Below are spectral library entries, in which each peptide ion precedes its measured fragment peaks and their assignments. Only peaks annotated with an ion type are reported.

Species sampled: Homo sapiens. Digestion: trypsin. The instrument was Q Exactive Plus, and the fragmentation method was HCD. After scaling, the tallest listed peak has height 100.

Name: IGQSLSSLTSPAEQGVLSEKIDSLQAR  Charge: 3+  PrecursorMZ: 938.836
169.097 / 17 int PA
171.113 / 22 b2
173.129 / 30 int SL-CO
175.119 / 63 y1
183.114 / 11 int SL-H2O
185.091 / 11 int SP
185.165 / 10 int VL-CO
186.088 / 24 int GQ
187.144 / 11 int LT-CO
197.129 / 19 int LT-H2O
198.088 / 13 int QS-H2O
201.124 / 44 int SL
213.160 / 14 int VL
215.139 / 17 int LT
216.098 / 23 int QS
229.118 / 13 int ID
242.150 / 10 int LQ
246.156 / 12 y2
255.109 / 25 int GQS-H2O
258.109 / 13 int EQ
270.145 / 22 int SLS-H2O
273.120 / 24 int GQS
288.156 / 12 int SLS
298.141 / 24 int PAE
299.172 / 39 b3
311.172 / 16 int QSL-H2O
329.183 / 10 int QSL
357.179 / 14 int TSPA
368.194 / 38 b4-H2O
374.215 / 15 y3
386.204 / 26 b4
426.197 / 18 int PAEQ
574.334 / 54 y5
582.286 / 10 int PAEQGV
689.358 / 30 y6
772.434 / 11 y14++
802.443 / 27 y7
836.948 / 11 y15++
912.481 / 13 y17-NH3++
920.993 / 100 y17++
964.508 / 49 y18++
1015.034 / 50 y19++
1059.586 / 19 y9
1062.563 / 10 y20-H2O++
1071.569 / 18 b11
1115.090 / 30 y21++
1146.615 / 43 y10
1149.593 / 22 y22-H2O++
1158.609 / 52 y22++
1258.676 / 13 y24++
1259.694 / 58 y11
1415.787 / 30 y13
1543.854 / 14 y14
1840.976 / 19 y17
Reliability: 0.99

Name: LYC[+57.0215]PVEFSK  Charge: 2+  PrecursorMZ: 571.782
120.081 / 20 imm. F
129.103 / 31 y1-H2O
130.087 / 13 y1-NH3
133.043 / 38 imm. C(cam)
136.076 / 100 imm. Y
147.113 / 22 y1
169.134 / 13 int PV-CO
197.129 / 14 int PV
201.124 / 5 int VE-CO
216.134 / 5 y2-H2O
229.118 / 4 int VE
234.145 / 15 y2
249.124 / 4 int EF-CO
249.160 / 64 a2
258.090 / 4 int C[+57.0215]P
277.120 / 3 int EF
277.155 / 15 b2
324.102 / 5 int YC[+57.0215]
326.172 / 22 int PVE
353.693 / 6 y6++
357.158 / 14 int C[+57.0215]PV
381.214 / 20 y3
424.703 / 4 y7-H2O++
433.708 / 5 y7++
437.186 / 4 b3
473.242 / 8 int PVEF
486.203 / 12 int C[+57.0215]PVE
492.246 / 8 y4-H2O
510.256 / 16 y4
609.326 / 8 y5
688.365 / 3 y6-H2O
706.378 / 41 y6
848.395 / 3 y7-H2O
849.385 / 5 y7-NH3
866.406 / 17 y7
1029.471 / 3 y8
Reliability: 0.99

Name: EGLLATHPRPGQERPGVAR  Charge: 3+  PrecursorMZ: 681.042
169.061 / 9 b2-H2O
175.119 / 65 y1
187.072 / 34 b2
254.149 / 14 int PGV
282.145 / 25 b3-H2O
300.156 / 49 b3
328.204 / 13 y6++
401.213 / 13 b8-H2O++
499.301 / 25 y5
533.794 / 17 y10++
581.328 / 17 y16+++
619.023 / 8 y17+++
619.356 / 10 y17+++ M+1
638.026 / 37 y18+++
651.856 / 57 y12-NH3++
660.368 / 27 y12++
675.038 / 65 precursor-H2O+++
675.370 / 100 precursor-NH3+++
720.385 / 21 y13-NH3++
722.389 / 8 b7
728.902 / 9 y13++
770.909 / 27 y14-NH3++
779.424 / 17 y14++
806.428 / 38 y15-NH3++
814.941 / 27 y15++
862.973 / 15 y16-NH3++
871.491 / 11 y16++
934.003 / 11 b18++
Reliability: 0.99

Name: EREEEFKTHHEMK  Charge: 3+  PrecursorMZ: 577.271
120.081 / 16 imm. F
129.103 / 100 y1-H2O
130.087 / 24 y1-NH3
147.113 / 26 y1
269.125 / 3 b2-NH3
278.153 / 14 y2
341.159 / 3 y5++
376.173 / 3 int THH
389.185 / 4 y3-H2O
505.220 / 3 int THHE
516.243 / 3 b8-H2O++
520.758 / 3 y8-NH3++
526.242 / 3 y4-H2O
544.242 / 14 b4
571.272 / 7 precursor-H2O+++
584.778 / 4 b9-H2O++
593.779 / 6 b9++
645.289 / 5 a5
653.304 / 3 b10-H2O++
662.315 / 9 b10++
663.307 / 3 y5-H2O
673.278 / 13 b5
681.316 / 6 y5
726.836 / 5 b11++
782.359 / 8 y6
792.355 / 8 b12++
820.356 / 6 b6
893.438 / 3 y7-NH3
948.449 / 3 b7
Reliability: 0.99